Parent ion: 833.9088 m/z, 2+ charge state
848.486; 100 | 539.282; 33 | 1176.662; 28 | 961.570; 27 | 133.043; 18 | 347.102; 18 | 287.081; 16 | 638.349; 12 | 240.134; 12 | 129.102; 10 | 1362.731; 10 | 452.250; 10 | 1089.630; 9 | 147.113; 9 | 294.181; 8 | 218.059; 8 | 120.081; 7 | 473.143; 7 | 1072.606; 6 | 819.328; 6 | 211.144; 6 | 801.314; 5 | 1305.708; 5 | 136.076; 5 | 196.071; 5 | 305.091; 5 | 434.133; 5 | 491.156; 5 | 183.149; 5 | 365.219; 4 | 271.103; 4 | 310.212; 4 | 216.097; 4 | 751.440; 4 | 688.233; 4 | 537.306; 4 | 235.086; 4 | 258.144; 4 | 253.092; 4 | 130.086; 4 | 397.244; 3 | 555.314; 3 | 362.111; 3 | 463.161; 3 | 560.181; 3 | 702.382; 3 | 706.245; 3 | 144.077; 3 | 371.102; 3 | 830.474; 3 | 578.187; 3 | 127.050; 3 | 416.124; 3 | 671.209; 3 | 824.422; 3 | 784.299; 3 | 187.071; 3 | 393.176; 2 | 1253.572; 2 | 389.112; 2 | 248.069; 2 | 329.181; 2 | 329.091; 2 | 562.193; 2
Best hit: GSC[+57.0215]GESQLPLVSSAFK
Estimated probability: 99%
Molecular formula: C71H115N19O25S | Mass error: -0.1 ppm | Intensity explained: 87% | Bond coverage: 13 of 15 | Protein match: Ankyrin-2 (Ank2, Q8C8R3) | Organism: Mus musculus | Order not fixed by the main ion series: G1-C3
Explained peaks: 120.081 [Imm-F] | 127.050 [b2-H2O] | 129.102 [y1-H2O] | 130.086 [y1-NH3] | 133.043 [Imm-C(cam)] | 147.113 [y1] | 183.149 [LP-CO internal] | 187.071 [GE internal] | 211.144 [LP internal] | 216.097 [SQ internal] | 218.059 [C[+57.0215]G internal] | 248.069 [SC[+57.0215] internal] | 287.081 [b3-H2O] | 294.181 [y2] | 305.091 [b3] | 310.212 [PLV internal] | 329.091 [C[+57.0215]GE-H2O internal] | 329.181 [SQL internal] | 347.102 [C[+57.0215]GE internal] | 362.111 [b4] | 365.219 [y3] | 393.176 [SSAF internal] | 397.244 [PLVS internal] | 434.133 [SC[+57.0215]GE internal] | 452.250 [y4] | 463.161 [a5] | 473.143 [b5-H2O] | 491.156 [b5] | 539.282 [y5] | 555.314 [PLVSSA internal] | 560.181 [b6-H2O] | 578.187 [b6] | 638.349 [y6] | 688.233 [b7-H2O] | 706.245 [b7] | 751.440 [y7] | 801.314 [b8-H2O] | 819.328 [b8] | 830.474 [y8-H2O] | 848.486 [y8] | 961.570 [y9] | 1072.606 [y10-NH3] | 1089.630 [y10] | 1176.662 [y11] | 1305.708 [y12] | 1362.731 [y13]

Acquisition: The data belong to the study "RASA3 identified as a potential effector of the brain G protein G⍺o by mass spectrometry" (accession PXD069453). Taxon: Mus musculus. Protease: trypsin. Data were collected on Q Exactive Plus.